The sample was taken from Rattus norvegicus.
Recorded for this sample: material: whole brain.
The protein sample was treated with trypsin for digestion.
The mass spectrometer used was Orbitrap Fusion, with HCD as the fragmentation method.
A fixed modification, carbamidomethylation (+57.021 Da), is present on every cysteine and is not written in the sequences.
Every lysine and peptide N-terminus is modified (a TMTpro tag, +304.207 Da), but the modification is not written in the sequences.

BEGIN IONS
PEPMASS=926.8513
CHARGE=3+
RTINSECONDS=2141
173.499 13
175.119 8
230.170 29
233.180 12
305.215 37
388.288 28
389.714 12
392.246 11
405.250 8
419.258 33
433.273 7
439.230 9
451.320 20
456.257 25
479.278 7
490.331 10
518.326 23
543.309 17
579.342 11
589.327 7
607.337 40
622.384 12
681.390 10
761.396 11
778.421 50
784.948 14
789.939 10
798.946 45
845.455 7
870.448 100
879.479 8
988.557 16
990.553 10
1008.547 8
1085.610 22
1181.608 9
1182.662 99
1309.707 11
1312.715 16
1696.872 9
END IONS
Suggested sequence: SSQPGTSQSKPPPLPPQPPSR
ID confidence: good, 90%
Mods: only the fixed ones
Molecular formula: C110[13C]14H202N30[15N]4O37
Calculated mass: 2777.5321 Da
Mass error: -0.0 ppm
Intensity explained: 53%
Bond coverage: 9 of 20
Taxon: Rattus norvegicus
Observed mass: 2777.532 Da
Assignments: 175.119 = y1+, 305.215 = intact tag, 389.714 = y7++, 392.246 = b1+, 405.250 = internal-PPPL, 439.230 = y4-NH3+, 456.257 = y4+, 479.278 = b2+, 543.309 = y10++, 579.342 = a3+, 589.327 = b3-H2O+, 607.337 = b3+, 761.396 = y7-NH3+, 778.421 = y7+, 789.939 = b10-H2O++, 798.946 = b10++, 988.557 = y9+, 1085.610 = y10+, 1182.662 = y11+